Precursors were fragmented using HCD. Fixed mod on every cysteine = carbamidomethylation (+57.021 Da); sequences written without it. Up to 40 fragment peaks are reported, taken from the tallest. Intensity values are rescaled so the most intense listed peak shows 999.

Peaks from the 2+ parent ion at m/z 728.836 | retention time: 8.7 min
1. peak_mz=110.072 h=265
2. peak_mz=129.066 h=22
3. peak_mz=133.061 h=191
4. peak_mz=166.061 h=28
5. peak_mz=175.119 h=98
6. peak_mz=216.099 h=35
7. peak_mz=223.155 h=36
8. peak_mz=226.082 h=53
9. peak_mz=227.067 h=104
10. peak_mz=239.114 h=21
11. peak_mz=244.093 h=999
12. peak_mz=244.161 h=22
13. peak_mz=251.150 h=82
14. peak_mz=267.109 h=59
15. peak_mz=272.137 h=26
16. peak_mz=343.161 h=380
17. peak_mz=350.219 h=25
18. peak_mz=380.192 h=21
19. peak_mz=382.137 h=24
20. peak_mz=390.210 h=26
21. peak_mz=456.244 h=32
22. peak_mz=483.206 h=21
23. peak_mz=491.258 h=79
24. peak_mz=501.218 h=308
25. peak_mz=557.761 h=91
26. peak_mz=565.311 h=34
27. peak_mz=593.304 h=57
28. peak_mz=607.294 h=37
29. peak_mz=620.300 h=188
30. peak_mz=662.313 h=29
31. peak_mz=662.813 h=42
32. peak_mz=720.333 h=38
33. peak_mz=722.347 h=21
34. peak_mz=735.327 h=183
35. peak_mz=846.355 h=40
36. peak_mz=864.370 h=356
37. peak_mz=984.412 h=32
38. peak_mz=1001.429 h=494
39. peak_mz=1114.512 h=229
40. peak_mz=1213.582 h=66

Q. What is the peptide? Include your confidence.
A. DQVLHEDETTNR (0.99)

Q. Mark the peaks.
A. {"110.072": "imm(H)", "175.119": "y1", "216.099": "a2", "223.155": "int(LH-28)", "226.082": "b2-18", "227.067": "b2-17", "239.114": "int(HE-28)", "244.093": "b2", "251.150": "int(LH)", "267.109": "int(HE)", "272.137": "y2-17", "343.161": "b3", "350.219": "int(VLH)", "380.192": "int(LHE)", "382.137": "int(HED)", "390.210": "y3", "456.244": "b4", "491.258": "y4", "501.218": "y8(2+)", "557.761": "y9(2+)", "565.311": "a5", "593.304": "b5", "607.294": "y10(2+)", "620.300": "y5", "662.313": "y11-18(2+)", "662.813": "y11-17(2+)", "722.347": "b6", "735.327": "y6", "846.355": "y7-18", "864.370": "y7", "1001.429": "y8", "1114.512": "y9", "1213.582": "y10"}

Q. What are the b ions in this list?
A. b2, b3, b4, b5 and b6.

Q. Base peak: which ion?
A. That peak, m/z 244.093, is b2: the first 2 residues (DQ), charge 1+.

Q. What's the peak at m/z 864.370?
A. For m/z 864.370, the assignment is y7: the last 7 residues (EDETTNR), charge 1+.

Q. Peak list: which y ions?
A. y1, y3, y4, y5, y6, y7, y8, y9 and y10.